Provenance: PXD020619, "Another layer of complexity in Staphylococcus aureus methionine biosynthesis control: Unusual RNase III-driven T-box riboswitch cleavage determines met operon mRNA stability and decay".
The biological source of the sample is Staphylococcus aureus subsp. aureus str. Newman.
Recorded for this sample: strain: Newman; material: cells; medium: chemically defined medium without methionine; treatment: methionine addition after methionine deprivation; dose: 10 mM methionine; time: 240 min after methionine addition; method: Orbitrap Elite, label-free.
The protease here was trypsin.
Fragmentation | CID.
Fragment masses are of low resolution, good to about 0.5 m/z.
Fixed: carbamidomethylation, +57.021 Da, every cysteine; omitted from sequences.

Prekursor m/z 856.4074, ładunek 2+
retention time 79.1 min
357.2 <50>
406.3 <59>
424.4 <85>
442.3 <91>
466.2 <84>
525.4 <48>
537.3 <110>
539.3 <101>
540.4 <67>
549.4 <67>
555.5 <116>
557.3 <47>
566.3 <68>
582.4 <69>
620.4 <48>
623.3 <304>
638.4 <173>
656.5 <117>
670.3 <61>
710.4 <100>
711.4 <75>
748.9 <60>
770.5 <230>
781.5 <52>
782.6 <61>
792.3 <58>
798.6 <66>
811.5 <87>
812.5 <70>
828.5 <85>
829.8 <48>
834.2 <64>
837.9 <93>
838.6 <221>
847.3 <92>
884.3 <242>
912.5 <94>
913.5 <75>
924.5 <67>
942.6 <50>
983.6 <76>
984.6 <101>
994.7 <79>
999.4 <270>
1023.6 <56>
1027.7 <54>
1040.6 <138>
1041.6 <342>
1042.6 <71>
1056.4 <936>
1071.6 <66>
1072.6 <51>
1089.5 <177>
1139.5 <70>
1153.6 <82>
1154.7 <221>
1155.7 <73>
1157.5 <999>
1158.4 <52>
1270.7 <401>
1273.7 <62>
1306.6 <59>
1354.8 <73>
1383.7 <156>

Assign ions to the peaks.
406.3 y4
566.3 y5
623.3 y6
770.5 y7
884.3 y8
999.4 y9
1056.4 y10
1157.5 y11
1270.7 y12
1383.7 y13
748.9 y14++
792.3 y15++
442.3 b5
555.5 b6
656.5 b7
828.5 b9
942.6 b10
1089.5 b11
1306.6 b13
1139.5 y11-H2O
424.4 b5-H2O
537.3 b6-H2O
638.4 b7-H2O
924.5 b10-H2O
1071.6 b11-H2O
847.3 parent-H2O++
1158.4 y11 isotope

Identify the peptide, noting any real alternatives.
GASILITGDNFGCGSSR, 0.99

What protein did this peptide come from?
3-isopropylmalate dehydratase small subunit (leuD, A6QIQ6), residues 70 to 86.

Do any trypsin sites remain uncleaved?
No missed sites.

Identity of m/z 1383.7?
What appears at m/z 1383.7 is y13, namely the last 13 residues (LITGDNFGCGSSR), charge 1+.

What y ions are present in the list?
y4, y5, y6, y7, y8, y9, y10, y11, y12, y13, y14 and y15.